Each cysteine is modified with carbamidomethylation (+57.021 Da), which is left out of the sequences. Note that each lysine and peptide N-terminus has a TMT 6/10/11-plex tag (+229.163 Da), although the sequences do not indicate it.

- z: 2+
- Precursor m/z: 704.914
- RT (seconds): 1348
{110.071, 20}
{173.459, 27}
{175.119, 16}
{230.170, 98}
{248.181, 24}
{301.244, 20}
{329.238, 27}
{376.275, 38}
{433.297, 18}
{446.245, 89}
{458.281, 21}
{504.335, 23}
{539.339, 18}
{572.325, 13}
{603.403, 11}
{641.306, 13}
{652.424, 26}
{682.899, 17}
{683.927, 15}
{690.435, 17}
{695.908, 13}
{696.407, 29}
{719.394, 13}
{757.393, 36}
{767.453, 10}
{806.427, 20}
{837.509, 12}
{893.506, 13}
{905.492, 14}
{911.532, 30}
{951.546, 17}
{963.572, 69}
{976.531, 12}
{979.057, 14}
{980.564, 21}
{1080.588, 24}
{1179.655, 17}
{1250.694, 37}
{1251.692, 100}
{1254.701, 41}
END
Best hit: VENFSVAGK
Assignment confidence: 0.99
Other possibilities: n/a
Modified residues: only the fixed ones; Explained intensity: 40%; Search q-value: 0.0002; Protein's organism: Homo sapiens; Precursor neutral mass: 1407.813 Da; Stretches of unproven order: none
Annotated peaks:
mz,ion
230.170,tag ion
301.244,a1
329.238,b1
376.275,y1
433.297,y2
458.281,b2
504.335,y3
572.325,b3
603.403,y4
690.435,y5
695.908,precursor-H2O^2
696.407,precursor-NH3^2
719.394,b4
806.427,b5
837.509,y6
905.492,b6
951.546,y7
976.531,b7
1080.588,y8

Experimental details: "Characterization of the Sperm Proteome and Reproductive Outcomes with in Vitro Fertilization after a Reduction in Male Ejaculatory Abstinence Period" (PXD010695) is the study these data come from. The analysed material came from Homo sapiens. Sample details: material: sperm from semen; clinical group: normal. The protease used was trypsin. Peptides were fragmented with HCD and the spectra were recorded on Orbitrap Fusion.